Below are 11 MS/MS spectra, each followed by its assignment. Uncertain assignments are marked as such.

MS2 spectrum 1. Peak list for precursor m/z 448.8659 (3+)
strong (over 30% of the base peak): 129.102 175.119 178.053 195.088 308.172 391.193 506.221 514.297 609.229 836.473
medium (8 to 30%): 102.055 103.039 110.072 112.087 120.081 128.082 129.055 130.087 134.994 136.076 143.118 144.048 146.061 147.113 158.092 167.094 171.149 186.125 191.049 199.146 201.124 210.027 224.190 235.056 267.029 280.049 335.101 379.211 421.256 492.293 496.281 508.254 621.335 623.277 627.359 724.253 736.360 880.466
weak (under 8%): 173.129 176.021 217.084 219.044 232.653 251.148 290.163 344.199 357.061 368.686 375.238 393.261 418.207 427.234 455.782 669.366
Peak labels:
m/z 175.119: y1 +R
m/z 391.193: y3 +SE
m/z 506.221: y4 +D
m/z 609.229: y5 +C
m/z 724.253: y6 +D
m/z 308.172: b3 +IGH
m/z 421.256: b4 +L
m/z 492.293: b5 +A
m/z 621.335: b6 +E
m/z 736.360: b7 +D
m/z 368.686: b7^2
m/z 158.092: y1-17
m/z 290.163: b3-18
m/z 143.118: a2
m/z 393.261: a4
m/z 167.094: internal-GH-28
m/z 191.049: internal-DC-28
m/z 195.088: internal-GH
m/z 217.084: internal-SE
m/z 219.044: internal-DC
m/z 251.148: internal-HL
m/z 379.211: internal-GHLA
m/z 102.055: E immonium
m/z 110.072: H immonium
m/z 112.087: R-17 immonium
Proposed sequence: IGHLAEDCDSER
Est. probability: 99%
Other contenders: none
From protein: Zinc finger protein GIS2 (GIS2, P53849)

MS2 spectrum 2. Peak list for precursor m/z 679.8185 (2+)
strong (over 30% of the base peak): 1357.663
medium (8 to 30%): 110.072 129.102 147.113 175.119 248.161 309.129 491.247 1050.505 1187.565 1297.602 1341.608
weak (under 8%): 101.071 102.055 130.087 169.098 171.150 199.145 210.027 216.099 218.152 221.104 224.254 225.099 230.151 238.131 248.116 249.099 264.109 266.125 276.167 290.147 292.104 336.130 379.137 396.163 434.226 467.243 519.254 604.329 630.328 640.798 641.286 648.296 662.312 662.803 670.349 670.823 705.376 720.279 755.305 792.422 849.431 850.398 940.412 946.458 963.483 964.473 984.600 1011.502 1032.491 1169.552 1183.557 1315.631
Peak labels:
m/z 147.113: y1 +K
m/z 248.161: y2 +T
m/z 434.226: y4 +GE
m/z 491.247: y5 +G
m/z 604.329: y6 +I
m/z 705.376: y7 +T
m/z 849.431: y9 +GS
m/z 963.483: y10 +N
m/z 1050.505: y11 +S
m/z 1187.565: y12 +H
m/z 309.129: b2 +(carb)-QH
m/z 396.163: b3 +S
m/z 755.305: b7
m/z 129.102: y1-18
m/z 130.087: y1-17
m/z 230.151: y2-18
m/z 946.458: y10-17
m/z 1032.491: y11-18
m/z 1169.552: y12-18
m/z 292.104: b2-17
m/z 379.137: b3-17
m/z 101.071: Q immonium
m/z 102.055: E immonium
m/z 110.072: H immonium
Proposed sequence: (carb)-QHSNGSTIGGETK
Est. probability: 90%
Other contenders: none
From protein: 5'-3' exoribonuclease 1 (XRN1, P22147)

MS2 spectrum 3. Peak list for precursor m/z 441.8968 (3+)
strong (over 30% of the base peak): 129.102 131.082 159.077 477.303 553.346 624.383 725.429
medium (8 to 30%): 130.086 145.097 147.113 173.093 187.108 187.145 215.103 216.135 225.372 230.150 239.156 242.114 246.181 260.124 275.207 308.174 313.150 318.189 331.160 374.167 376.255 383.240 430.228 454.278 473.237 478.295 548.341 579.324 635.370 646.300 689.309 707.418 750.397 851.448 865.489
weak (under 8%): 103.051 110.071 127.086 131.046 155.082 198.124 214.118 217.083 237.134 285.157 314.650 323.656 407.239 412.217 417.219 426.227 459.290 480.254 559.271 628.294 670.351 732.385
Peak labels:
m/z 147.113: y1 +K
m/z 275.207: y2 +K
m/z 376.255: y3 +T
m/z 477.303: y4 +T
m/z 239.156: y4^2
m/z 548.341: y5 +A
m/z 635.370: y6 +S
m/z 318.189: y6^2
m/z 750.397: y7 +D
m/z 851.448: y8 +T
m/z 426.227: y8^2
m/z 131.046: b1 +(carb)-S
m/z 374.167: b3 +KD
m/z 473.237: b4 +V
m/z 689.309: b6 +TD
m/z 129.102: y1-18
m/z 130.086: y1-17
m/z 459.290: y4-18
m/z 230.150: y4-18^2
m/z 732.385: y7-18
m/z 417.219: y8-18^2
m/z 242.114: b2-17
m/z 103.051: a1
m/z 260.124: internal-SAT
Proposed sequence: (carb)-SKDVTDSATTKK
Est. probability: 60%
Other contenders: none

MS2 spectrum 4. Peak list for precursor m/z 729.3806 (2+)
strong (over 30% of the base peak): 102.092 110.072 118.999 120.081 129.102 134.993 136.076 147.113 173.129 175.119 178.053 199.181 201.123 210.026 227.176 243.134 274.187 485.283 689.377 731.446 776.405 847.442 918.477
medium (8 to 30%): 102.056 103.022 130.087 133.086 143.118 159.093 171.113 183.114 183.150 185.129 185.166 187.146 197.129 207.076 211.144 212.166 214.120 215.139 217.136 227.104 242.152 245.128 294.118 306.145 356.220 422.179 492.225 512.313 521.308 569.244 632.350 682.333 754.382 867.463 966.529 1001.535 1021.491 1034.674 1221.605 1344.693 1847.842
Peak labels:
m/z 175.119: y1 +R
m/z 274.187: y2 +V
m/z 754.382: y6
m/z 867.463: y7 +L
m/z 966.529: y8 +V
m/z 207.076: b1 +(carb)-Y
m/z 306.145: b2 +V
m/z 492.225: b3 +W
m/z 110.072: H immonium
m/z 136.076: Y immonium
m/z 159.093: W immonium
Proposed sequence: (carb)-YVWVLHLDDVR
Est. probability: 65%
Other contenders: none

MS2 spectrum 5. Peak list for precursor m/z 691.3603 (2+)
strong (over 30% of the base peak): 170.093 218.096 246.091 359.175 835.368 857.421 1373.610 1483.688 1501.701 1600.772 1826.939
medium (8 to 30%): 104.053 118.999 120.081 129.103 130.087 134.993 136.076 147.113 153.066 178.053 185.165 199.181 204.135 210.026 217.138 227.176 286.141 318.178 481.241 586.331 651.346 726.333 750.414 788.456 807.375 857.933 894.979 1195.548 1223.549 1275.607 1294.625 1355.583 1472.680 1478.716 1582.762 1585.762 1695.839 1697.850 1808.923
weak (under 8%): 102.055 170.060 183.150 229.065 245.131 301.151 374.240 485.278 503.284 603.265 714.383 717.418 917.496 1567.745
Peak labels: no assignments
Proposed sequence: unknown

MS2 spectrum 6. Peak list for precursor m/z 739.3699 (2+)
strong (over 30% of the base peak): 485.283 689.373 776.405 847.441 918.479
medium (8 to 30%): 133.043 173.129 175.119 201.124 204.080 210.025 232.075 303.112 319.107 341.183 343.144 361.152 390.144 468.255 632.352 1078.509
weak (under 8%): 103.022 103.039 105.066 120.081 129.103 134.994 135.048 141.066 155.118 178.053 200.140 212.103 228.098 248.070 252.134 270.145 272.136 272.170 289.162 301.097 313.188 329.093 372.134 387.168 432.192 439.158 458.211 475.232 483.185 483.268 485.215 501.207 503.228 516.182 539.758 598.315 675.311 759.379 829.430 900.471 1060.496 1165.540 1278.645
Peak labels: no assignments
Proposed sequence: unidentified

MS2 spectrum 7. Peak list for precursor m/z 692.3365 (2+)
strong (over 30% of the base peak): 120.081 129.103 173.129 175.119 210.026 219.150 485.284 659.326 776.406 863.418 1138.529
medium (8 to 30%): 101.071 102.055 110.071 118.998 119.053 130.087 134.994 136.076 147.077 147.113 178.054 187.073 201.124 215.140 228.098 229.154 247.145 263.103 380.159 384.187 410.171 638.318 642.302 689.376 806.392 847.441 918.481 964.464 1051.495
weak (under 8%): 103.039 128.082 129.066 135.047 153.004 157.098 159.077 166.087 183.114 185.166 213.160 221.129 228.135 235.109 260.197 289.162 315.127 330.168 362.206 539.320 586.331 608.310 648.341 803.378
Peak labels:
m/z 147.113: y1 +K
m/z 776.406: y7
m/z 863.418: y8 +S
m/z 964.464: y9 +T
m/z 1051.495: y10 +S
m/z 1138.529: y11 +S
m/z 130.087: y1-17
Proposed sequence: TAASSTSSSNANRK selected as M+2
Est. probability: 90%
Other contenders: none
From protein: RNA-binding protein SRO9 (SRO9, P25567)

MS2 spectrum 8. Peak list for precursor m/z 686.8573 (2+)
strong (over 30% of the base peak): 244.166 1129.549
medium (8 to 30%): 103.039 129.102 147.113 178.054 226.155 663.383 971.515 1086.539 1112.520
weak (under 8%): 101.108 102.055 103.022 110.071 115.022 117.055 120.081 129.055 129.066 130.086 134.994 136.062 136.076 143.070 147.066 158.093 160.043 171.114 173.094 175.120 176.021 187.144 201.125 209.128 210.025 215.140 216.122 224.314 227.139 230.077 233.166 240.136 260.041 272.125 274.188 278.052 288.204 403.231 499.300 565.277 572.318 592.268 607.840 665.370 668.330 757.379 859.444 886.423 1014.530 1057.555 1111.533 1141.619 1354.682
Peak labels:
m/z 147.113: y1 +K
m/z 244.166: y2 +P
m/z 607.840: y10^2
m/z 272.125: b2 +(carb)-DL
m/z 757.379: b6
m/z 886.423: b7 +E
m/z 1014.530: b8 +K
m/z 1129.549: b9 +D
m/z 565.277: b9^2
m/z 129.102: y1-18
m/z 130.086: y1-17
m/z 226.155: y2-18
m/z 227.139: y2-17
m/z 1111.533: b9-18
m/z 1112.520: b9-17
m/z 187.144: internal-LT-28
m/z 215.140: internal-LT
m/z 101.108: K immonium
m/z 102.055: E immonium
Proposed sequence: (carb)-DLLTRDEKDPK
Est. probability: 90%
Other contenders: none

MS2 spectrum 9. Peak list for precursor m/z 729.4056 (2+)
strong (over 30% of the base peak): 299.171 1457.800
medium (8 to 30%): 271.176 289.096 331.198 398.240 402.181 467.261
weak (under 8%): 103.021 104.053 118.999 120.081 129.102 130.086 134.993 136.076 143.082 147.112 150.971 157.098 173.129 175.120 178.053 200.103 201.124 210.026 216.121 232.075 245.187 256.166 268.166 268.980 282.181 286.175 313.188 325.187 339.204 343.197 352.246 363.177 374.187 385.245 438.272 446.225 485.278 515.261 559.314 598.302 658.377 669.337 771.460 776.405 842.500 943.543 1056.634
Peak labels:
m/z 147.112: y1 +K
m/z 331.198: y3 +PS
m/z 446.225: y4 +D
m/z 559.314: y5 +I
m/z 658.377: y6 +V
m/z 771.460: y7 +I
m/z 842.500: y8 +A
m/z 943.543: y9 +T
m/z 1056.634: y10 +L
m/z 232.075: b2 +(carb)-GM
m/z 289.096: b3 +G
m/z 402.181: b4 +L
m/z 515.261: b5 +L
m/z 129.102: y1-18
m/z 130.086: y1-17
m/z 313.188: y3-18
m/z 598.302: b6-18
m/z 669.337: b7-18
m/z 374.187: a4
m/z 1457.800: parent
m/z 268.166: internal-LTA-18
m/z 286.175: internal-LTA
m/z 385.245: internal-GLLT
m/z 104.053: M immonium
Proposed sequence: (carb)-GMGLLTAIVIDPSK
Est. probability: 90%
Other contenders: none
From protein: Ornithine aminotransferase (CAR2, P07991)

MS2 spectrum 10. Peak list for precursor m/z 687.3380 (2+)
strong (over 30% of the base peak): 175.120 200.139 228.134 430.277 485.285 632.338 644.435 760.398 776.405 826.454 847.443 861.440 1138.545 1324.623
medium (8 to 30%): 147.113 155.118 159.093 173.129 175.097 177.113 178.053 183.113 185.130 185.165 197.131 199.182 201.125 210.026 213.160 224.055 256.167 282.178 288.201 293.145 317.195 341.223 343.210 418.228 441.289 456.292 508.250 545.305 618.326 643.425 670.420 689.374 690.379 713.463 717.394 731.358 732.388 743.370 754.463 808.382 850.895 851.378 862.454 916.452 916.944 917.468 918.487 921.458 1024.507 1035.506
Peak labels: no assignments
Proposed sequence: none found

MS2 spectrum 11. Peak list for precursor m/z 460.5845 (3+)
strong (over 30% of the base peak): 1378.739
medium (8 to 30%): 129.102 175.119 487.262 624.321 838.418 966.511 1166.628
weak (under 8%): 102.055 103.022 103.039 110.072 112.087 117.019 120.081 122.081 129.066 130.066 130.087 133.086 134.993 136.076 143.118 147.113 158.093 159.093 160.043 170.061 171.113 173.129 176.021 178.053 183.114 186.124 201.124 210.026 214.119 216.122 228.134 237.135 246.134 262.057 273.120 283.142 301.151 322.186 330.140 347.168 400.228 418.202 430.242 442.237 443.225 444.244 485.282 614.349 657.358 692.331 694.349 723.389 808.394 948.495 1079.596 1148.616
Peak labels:
m/z 175.119: y1 +R
m/z 430.242: y4 +TGP
m/z 487.262: y5 +G
m/z 624.321: y6 +H
m/z 723.389: y7 +V
m/z 838.418: y8 +D
m/z 966.511: y9 +K
m/z 1079.596: y10 +L
m/z 1166.628: y11 +S
m/z 214.119: b2 +(carb)-GI
m/z 301.151: b3 +S
m/z 657.358: b6 +LKD
m/z 158.093: y1-17
m/z 948.495: y9-18
m/z 1148.616: y11-18
m/z 283.142: b3-18
m/z 186.124: a2
m/z 444.244: internal-SLKD
m/z 110.072: H immonium
m/z 112.087: R-17 immonium
Proposed sequence: (carb)-GISLKDVHGTGPR
Est. probability: 85%
Other contenders: none
From protein: Dihydrolipoyllysine-residue acetyltransferase component of pyruvate dehydrogenase complex, mitochondrial (LAT1, P12695)

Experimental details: Organisms in this study: Chlamydomonas reinhardtii and Saccharomyces cerevisiae. The peptides come from proteins digested with trypsin. Acquisition was done on Q Exactive HF. Peaks come from MaxQuant's processed lists, in which most multiply charged fragments are given as 1+.